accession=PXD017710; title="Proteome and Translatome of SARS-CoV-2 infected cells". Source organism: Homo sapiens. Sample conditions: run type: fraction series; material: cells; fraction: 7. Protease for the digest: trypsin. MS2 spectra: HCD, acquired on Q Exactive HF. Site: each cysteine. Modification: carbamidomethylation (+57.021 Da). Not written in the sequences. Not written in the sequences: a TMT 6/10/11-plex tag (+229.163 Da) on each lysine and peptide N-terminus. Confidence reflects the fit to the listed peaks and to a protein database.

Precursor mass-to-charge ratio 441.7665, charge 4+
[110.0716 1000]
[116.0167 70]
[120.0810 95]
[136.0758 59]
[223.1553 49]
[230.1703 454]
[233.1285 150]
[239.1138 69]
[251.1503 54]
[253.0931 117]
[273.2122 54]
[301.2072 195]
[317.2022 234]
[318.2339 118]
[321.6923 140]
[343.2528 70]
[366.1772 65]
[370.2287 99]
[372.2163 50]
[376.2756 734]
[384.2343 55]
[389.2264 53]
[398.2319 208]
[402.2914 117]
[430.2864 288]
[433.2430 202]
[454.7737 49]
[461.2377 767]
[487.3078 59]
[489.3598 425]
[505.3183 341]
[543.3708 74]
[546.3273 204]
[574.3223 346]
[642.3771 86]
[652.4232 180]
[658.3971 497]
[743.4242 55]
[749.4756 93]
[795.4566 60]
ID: SIIDHLLTHEK
Est. probability: 99%
Modified residues: only the fixed ones; Molecular formula: C74[13C]8H136N18[15N]2O22; Theoretical neutral mass: 1763.0347 Da; Precursor error: +1.2 ppm; Share of listed intensity explained: 60%; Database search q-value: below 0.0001; Protein match: Protein DOP1B (DOP1B, Q9Y3R5); Species: Homo sapiens; Measured neutral mass: 1763.037 Da; Order not fixed by the main ion series: none
Explained peaks: 376.2756 -> y1; 505.3183 -> y2; 642.3771 -> y3; 321.6923 -> y3^2+; 743.4242 -> y4; 372.2163 -> y4^2+; 317.2022 -> b1; 430.2864 -> b2; 543.3708 -> b3; 658.3971 -> b4; 795.4566 -> b5; 398.2319 -> b5^2+; 454.7737 -> b6^2+; 487.3078 -> y2-H2O; 389.2264 -> b5-H2O^2+; 402.2914 -> a2; 223.1553 -> HL-CO internal; 239.1138 -> TH internal; 251.1503 -> HL internal; 253.0931 -> DH internal; 366.1772 -> IDH internal; 110.0716 -> immonium H; 230.1703 -> intact tag